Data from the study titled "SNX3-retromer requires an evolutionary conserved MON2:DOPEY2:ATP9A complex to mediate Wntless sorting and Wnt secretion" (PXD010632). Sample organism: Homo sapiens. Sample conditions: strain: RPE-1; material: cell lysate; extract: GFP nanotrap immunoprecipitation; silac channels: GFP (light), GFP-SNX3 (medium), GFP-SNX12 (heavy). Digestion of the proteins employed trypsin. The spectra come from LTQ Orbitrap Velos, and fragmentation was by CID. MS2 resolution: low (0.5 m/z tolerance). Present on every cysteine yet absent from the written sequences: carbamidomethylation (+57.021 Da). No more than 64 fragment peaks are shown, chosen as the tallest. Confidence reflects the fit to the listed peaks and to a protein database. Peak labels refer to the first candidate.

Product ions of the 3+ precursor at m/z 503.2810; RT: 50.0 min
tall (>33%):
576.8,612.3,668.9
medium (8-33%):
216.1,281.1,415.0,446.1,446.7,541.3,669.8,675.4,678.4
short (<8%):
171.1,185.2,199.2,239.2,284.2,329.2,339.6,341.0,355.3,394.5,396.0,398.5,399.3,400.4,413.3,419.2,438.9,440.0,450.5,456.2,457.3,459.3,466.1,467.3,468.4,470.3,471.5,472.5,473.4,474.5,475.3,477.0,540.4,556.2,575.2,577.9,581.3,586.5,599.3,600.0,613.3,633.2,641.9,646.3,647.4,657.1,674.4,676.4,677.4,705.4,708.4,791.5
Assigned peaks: 457.3: y4+, 668.9: y14++, 171.1: b2+ +AV, 541.3: b6+, 612.3: b7+ +A
Sequence: AVVASLAGEPVGPGQR, more likely than not
Precursor neutral mass: 1506.821 Da